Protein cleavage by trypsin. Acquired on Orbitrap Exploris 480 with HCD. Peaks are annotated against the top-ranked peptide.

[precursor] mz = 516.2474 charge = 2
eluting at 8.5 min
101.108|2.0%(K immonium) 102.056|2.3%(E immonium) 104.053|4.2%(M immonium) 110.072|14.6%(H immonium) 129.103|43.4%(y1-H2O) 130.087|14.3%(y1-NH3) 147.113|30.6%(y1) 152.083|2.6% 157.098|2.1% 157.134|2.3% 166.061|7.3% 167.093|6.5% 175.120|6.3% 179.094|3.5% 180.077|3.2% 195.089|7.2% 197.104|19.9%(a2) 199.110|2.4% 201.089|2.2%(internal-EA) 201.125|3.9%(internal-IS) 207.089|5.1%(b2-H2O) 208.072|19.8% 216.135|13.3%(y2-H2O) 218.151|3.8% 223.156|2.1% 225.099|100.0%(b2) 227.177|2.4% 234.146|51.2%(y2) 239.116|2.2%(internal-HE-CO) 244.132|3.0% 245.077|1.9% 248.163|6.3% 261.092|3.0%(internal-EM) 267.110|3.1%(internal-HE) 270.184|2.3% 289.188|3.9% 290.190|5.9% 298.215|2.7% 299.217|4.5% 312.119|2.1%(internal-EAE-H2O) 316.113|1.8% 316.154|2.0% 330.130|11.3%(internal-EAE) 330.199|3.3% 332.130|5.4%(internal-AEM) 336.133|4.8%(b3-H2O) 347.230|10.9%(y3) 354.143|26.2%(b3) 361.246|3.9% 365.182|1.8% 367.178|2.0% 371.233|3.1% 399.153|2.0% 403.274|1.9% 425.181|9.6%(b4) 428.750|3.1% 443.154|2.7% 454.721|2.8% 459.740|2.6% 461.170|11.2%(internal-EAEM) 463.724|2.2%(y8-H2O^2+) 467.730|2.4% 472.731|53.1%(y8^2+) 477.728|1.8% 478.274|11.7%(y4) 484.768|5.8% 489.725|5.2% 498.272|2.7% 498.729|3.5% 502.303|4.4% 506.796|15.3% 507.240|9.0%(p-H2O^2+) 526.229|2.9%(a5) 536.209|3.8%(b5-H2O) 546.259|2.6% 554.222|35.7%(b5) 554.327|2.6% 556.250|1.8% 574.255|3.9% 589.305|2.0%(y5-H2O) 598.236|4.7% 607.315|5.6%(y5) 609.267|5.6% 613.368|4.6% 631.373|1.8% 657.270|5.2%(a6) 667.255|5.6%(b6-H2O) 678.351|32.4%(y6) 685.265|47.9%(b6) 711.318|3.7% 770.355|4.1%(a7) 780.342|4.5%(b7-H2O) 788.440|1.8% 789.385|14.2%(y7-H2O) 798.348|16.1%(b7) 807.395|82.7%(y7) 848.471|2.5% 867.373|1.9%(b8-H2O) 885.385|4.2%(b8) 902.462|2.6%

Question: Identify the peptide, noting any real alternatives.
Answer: SHEAEMISK [99%]

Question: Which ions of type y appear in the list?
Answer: y1, y2, y3, y4, y5, y6, y7 and y8.

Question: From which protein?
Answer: Capsular polysaccharide transport protein, putative (DVU_3140, Q726G8, Nitratidesulfovibrio vulgaris), residues 391 to 399.

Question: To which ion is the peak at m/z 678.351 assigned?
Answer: You are looking at y6 at m/z 678.351, which corresponds to the last 6 residues (AEMISK), charge 1+.